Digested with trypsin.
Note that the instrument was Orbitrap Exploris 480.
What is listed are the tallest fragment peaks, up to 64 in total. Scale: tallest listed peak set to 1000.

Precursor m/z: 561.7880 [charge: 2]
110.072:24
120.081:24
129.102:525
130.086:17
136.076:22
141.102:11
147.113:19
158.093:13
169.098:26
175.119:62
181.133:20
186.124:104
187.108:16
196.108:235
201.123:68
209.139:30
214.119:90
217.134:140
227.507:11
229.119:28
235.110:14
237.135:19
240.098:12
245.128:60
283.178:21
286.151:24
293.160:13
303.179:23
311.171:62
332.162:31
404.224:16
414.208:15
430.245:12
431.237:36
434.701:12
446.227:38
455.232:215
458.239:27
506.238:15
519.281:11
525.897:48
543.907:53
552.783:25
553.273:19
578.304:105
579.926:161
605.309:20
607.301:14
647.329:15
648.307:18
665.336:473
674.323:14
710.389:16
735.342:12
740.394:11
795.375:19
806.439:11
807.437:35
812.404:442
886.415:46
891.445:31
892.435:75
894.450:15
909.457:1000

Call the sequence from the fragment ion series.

Given a precursor m/z of 561.7880 and a charge of 2+, the neutral mass equals 1121.561 Da.

y fragments, read from the C-terminus, starting with one water and one proton (19.018):
y1 175.119: +156.101 = R
y2 303.179: +128.060 = Q
y3 431.237: +128.058 = Q
y4 578.304: +147.067 = F
y5 665.336: +87.032 = S
y6 812.404: +147.068 = F
y7 909.457: +97.053 = P
From the last y ion up to MH+: 213.11 = tentatively G + R, or N + V, order unknown

b series, read from the N-terminus, beginning at a proton (1.007):
b2 214.119: +213.112 = tentatively G + R, or N + V, order unknown
b3 311.171: +97.052 = P
b4 458.239: +147.068 = F

From these steps alone: [gap 213.112]PFSFQQR.

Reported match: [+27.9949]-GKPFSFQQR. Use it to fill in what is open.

Gap 213.112 -> [+27.9949]-GK (213.111)
Peptide mass: 1121.562 Da (calculated).

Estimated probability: 0.90
Interpreted peaks:
120.081,immonium F
158.093,y1-NH3
175.119,y1
186.124,a2
196.108,b2-H2O
214.119,b2
217.134,int(PF-CO)
245.128,int(PF)
283.178,a3
286.151,y2-NH3
293.160,b3-H2O
303.179,y2
311.171,b3
332.162,int(PFS)
414.208,y3-NH3
430.245,a4
431.237,y3
446.227,y7-H2O++
455.232,y7++
458.239,b4
519.281,y8++
552.783,parent-H2O++
553.273,parent-NH3++
578.304,y4
647.329,y5-H2O
648.307,y5-NH3
665.336,y5
674.323,b6-H2O
735.342,int(PFSFQQ)
795.375,y6-NH3
812.404,y6
891.445,y7-H2O
892.435,y7-NH3
909.457,y7